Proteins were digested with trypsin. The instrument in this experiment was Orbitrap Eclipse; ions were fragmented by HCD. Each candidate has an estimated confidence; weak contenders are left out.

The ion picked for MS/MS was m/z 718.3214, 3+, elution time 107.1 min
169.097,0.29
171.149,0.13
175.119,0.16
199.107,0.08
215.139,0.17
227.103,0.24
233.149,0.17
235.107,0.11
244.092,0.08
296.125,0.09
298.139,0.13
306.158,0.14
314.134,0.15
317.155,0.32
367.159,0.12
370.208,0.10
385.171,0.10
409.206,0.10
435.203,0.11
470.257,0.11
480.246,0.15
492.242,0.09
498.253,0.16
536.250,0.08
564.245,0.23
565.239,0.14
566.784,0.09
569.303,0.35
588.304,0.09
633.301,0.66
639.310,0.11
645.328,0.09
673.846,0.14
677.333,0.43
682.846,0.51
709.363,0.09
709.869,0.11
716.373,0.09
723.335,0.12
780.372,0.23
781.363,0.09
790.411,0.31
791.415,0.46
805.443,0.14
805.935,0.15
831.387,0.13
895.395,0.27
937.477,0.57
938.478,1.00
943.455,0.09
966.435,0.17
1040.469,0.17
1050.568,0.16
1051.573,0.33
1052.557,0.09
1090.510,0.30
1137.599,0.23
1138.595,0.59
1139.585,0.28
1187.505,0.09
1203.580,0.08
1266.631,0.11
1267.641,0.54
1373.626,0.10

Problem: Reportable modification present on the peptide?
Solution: Yes. Modification list: oxidation on M16.

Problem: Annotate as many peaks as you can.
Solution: y1 175.119 | b2-17 227.103 | y5^2 317.155 | b4 492.242 | y4 536.250 | y5-64 569.303 | y5 633.301 | b5 639.310 | y6-64 716.373 | b6-17 723.335 | y6 780.372 | y7 895.395 | y8 966.435 | b9 1040.469

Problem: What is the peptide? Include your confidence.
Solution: KDFTFTQDGFADFPDM[Oxidation]VR [confident, 99%]

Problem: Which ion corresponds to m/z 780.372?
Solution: m/z 780.372 = y6; the last 6 residues (FPDMVR), charge 1+.

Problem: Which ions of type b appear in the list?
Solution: b4, b5 and b9.

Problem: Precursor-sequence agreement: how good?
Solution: The error is -6.9 ppm relative to the theoretical m/z of 718.3263.